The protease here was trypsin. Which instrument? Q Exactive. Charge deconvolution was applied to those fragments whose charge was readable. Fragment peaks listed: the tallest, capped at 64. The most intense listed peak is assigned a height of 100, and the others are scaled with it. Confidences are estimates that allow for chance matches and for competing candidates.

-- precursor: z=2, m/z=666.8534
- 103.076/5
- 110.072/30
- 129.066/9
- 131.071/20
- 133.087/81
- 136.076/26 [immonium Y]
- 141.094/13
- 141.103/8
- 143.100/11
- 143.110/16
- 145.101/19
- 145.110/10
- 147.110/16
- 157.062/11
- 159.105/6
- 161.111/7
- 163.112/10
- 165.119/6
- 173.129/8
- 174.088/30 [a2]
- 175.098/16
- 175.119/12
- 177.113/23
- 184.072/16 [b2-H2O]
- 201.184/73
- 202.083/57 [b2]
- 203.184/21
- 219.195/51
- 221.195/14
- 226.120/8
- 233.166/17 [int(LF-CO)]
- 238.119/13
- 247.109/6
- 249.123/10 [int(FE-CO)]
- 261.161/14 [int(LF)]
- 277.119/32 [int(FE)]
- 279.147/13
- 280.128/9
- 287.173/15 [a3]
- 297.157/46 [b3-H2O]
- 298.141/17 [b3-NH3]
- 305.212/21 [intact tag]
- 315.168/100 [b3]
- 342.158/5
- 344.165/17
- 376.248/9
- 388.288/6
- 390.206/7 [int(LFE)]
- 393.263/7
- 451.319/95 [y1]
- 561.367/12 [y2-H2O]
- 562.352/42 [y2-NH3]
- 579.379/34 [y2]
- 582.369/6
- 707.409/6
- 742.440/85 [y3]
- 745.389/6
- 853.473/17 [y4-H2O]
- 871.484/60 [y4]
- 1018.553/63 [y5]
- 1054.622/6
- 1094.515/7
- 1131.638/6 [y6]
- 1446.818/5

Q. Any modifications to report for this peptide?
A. Yes. Present: an iTRAQ 8-plex tag on K8.

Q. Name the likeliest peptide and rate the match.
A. NSLFEYQK(itraq8) (99%)

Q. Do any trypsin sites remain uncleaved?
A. Missed cleavages: none.